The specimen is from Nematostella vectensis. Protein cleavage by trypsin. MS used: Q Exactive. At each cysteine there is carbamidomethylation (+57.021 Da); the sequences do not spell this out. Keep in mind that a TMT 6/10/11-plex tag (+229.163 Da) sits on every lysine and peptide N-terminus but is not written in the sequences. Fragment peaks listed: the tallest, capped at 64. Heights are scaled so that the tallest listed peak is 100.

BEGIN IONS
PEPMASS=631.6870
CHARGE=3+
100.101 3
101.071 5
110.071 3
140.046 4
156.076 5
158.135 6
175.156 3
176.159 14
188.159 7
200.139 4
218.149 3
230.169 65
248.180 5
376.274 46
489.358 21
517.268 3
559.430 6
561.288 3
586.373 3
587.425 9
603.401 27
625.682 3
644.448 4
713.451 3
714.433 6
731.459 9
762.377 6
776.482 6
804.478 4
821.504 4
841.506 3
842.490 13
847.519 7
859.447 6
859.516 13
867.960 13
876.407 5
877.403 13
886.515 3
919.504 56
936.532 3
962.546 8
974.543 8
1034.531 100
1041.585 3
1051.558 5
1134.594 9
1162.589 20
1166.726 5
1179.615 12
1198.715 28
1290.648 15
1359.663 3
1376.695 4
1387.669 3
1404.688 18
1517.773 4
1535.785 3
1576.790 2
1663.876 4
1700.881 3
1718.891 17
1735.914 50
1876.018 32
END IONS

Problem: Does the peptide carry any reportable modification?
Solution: No modifications to list.

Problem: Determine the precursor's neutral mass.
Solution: 1892.039 Da = 3 × (m/z − 1.00728).

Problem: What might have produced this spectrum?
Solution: KGCDDQQNLK [very strong]

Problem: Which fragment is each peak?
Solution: b5 1034.53, intact tag 230.17, b4 919.50, y1 376.27, y3 603.40, y2 489.36, b6 1162.59, b8 1404.69, b7 1290.65, y5-NH3 842.49, y5 859.52, b1 587.43, a6 1134.59, y4 731.46, y6 974.54, a3 776.48, a1 559.43, y4-NH3 714.43, Imm-Q 101.07, a8 1376.70, b9 1517.77, b2 644.45, b3 804.48, precursor-H2O³⁺ 625.68, y4-H2O 713.45, b8-NH3 1387.67, y3-NH3 586.37

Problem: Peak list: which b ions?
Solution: b1, b2, b3, b4, b5, b6, b7, b8 and b9.

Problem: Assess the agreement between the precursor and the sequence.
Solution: Error -0.1 ppm vs. calculated m/z 631.6871.

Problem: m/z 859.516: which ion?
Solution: m/z 859.516: y5, the last 5 residues (QQNLK), charge 1+.